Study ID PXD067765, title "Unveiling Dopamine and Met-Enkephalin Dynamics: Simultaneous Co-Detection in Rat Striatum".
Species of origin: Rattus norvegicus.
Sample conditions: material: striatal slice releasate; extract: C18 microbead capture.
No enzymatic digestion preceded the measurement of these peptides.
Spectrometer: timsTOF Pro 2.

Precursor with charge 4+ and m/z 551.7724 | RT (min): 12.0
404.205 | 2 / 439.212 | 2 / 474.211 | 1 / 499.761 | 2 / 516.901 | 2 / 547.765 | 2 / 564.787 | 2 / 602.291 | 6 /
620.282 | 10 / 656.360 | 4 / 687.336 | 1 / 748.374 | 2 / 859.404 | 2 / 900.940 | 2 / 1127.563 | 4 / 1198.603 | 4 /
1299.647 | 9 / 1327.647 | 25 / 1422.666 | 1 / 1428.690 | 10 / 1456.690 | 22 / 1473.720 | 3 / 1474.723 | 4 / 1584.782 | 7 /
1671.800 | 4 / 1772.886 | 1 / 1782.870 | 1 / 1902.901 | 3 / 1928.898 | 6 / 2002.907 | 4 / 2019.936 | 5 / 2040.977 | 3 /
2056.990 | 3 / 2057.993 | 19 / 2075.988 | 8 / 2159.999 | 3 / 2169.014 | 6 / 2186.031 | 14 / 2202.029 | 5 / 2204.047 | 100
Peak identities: 404.205 is y3 | 620.282 is y5 | 748.374 is y6 | 439.212 is y7++ | 516.901 is y13+++ | 2019.936 is y17 | 656.360 is b6 | 499.761 is b9++ | 1127.563 is b10 | 1198.603 is b11 | 1327.647 is b12 | 1456.690 is b13 | 1584.782 is b14 | 1671.800 is b15 | 900.940 is b16++ | 2057.993 is b18 | 859.404 is y7-H2O | 2002.907 is y17-NH3 | 1782.870 is b16-H2O | 2040.977 is b18-NH3 | 1299.647 is a12 | 1428.690 is a13 | 2204.047 is prec | 474.211 is internal EEKS
ID: ALSVREARDEAEEKSEEKQ - 0.99
Chemical formula: C89H150N28O37 | Monoisotopic mass: 2203.0717 Da | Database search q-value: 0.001